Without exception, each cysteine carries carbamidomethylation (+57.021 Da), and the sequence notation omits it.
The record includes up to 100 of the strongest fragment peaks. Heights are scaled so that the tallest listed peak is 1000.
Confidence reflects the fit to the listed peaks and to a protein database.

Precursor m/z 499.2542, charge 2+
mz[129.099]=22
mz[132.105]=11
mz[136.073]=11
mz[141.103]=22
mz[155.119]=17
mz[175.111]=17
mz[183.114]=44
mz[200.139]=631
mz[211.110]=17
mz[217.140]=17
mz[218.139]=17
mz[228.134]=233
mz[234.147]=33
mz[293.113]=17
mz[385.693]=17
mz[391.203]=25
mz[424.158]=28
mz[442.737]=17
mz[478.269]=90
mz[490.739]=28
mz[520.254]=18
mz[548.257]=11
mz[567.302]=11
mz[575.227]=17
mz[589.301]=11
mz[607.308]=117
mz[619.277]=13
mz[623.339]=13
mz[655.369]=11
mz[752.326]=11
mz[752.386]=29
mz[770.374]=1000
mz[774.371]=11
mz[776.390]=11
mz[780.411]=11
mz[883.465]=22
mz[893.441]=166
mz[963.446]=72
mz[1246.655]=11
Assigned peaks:
234.147,y2
478.269,y4
607.308,y5
770.374,y6
385.693,y6^2
883.465,y7
228.134,b2
391.203,b3
589.301,y5-18
211.110,b2-17
200.139,a2
490.739,p-17^2
293.113,internal YE
424.158,internal YEM
136.073,immonium Y
Proposed sequence: NIYEMISK
How sure: 0.99
Mods: none
Chemical formula: C44H72N10O14S
Precursor error: -1.2 ppm
Share of listed intensity explained: 79%

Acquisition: The sample: organism: Schwanniomyces etchellsii; strain: CECT 11406; material: yeast cells. Peptides were produced with trypsin as the protease. The instrument in this experiment was TripleTOF 6600+.